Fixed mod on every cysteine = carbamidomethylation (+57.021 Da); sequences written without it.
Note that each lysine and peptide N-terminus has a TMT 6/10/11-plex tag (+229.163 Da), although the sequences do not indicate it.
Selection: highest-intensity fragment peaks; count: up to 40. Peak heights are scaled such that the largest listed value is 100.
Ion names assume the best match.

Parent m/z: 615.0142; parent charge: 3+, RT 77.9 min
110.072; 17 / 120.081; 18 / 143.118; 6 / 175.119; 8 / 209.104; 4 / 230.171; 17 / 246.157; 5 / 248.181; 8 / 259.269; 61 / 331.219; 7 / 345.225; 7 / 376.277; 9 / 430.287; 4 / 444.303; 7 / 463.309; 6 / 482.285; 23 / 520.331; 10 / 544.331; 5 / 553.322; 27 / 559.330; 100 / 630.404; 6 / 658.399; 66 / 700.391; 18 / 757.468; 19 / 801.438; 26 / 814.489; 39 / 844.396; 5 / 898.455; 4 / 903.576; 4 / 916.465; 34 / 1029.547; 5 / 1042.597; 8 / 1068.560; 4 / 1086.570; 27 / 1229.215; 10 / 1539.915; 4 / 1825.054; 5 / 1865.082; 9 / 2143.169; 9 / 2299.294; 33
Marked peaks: y(1) +R 175.119; y(2) +A 246.157; y(3) +V 345.225; y(4) +H 482.285; y(5) +A 553.322; y(6) +F 700.391; y(7) +T 801.438; y(8) +D 916.465; y(9) +L 1029.547; y(10) +G 1086.570; b(1) +T 331.219; b(2) +L 444.303; b(3) +D 559.330; b(4) +V 658.399; b(5) +V 757.468; b(6) +G 814.489; b(8) +LD 1042.597; y(8)-H2O 898.455; y(10)-H2O 1068.560; a(4) 630.404; int(AH) 209.104; immonium H 110.072; immonium F 120.081; tag ion 230.171
Sequence: TLDVVGLDTFAHVAR [almost certain, 99%]
PTMs: only the fixed ones
Elemental formula: C80[13C]4H136N21[15N]O24
Calculated monoisotopic mass: 1842.0202 Da
Precursor error: +0.3 ppm
Share of listed intensity explained: 72%
Cleavages seen: 14 of 14
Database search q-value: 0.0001
Organism: Bacillus subtilis
Measured neutral mass: 1842.021 Da

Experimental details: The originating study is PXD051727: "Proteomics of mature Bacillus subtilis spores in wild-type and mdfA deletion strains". Sample origin: Bacillus subtilis PY79. Recorded for this sample: strain: PY79; material: mature spores; extract: high pH reversed-phase peptide fraction; fraction: 5. The digestion used trypsin. Spectra were acquired on Orbitrap Fusion.